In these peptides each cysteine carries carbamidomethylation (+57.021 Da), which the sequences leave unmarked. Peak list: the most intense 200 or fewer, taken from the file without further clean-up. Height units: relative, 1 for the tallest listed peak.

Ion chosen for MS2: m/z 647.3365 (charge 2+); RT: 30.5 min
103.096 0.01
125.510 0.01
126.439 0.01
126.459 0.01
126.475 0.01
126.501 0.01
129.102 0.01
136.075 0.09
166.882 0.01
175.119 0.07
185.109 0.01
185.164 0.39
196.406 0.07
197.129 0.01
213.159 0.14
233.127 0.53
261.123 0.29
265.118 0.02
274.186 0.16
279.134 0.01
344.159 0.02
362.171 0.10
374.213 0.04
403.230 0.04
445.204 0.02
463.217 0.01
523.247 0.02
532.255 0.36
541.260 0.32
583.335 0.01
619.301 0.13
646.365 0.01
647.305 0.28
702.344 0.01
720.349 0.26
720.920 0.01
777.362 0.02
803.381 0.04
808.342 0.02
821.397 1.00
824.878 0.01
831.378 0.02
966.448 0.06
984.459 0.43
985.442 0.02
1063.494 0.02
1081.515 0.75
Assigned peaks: {"175.119": "y1 +R", "274.186": "y2 +V", "403.230": "y3 +E", "619.301": "y5 +SE", "720.349": "y6 +T", "821.397": "y7 +T", "984.459": "y8 +Y", "1081.515": "y9 +P", "541.260": "y9²⁺", "213.159": "b2 +IV", "702.344": "y6-H2O", "803.381": "y7-H2O", "966.448": "y8-H2O", "1063.494": "y9-H2O", "532.255": "y9-H2O²⁺", "185.164": "a2", "197.129": "internal-VP", "233.127": "internal-PY-CO", "261.123": "internal-PY", "265.118": "internal-YT", "344.159": "internal-PYT-H2O", "362.171": "internal-PYT", "463.217": "internal-PYTT", "136.075": "Y immonium"}
Candidate peptides:
- IVPYTTSEEVR (0.99)
Matched intensity: 89% | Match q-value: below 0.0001 | From protein: E3 ubiquitin-protein ligase listerin (SMACR_04659, A0A8S8ZRZ2) | Position in protein: 428-438 | Stretches of unproven order: I1-V2, S7-E8

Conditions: The sample originates from Sordaria macrospora. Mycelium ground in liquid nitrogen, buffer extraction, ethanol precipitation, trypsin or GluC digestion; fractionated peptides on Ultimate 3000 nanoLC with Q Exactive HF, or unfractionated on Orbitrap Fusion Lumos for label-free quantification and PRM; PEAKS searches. Experimental condition: strain: R19027 (wild type); genotype: wild type; genome: PRJNA391581; material: mycelium; time: 7 days; medium: BMM liquid medium; method: trypsin digestion, pH 8. Protease for the digest: trypsin.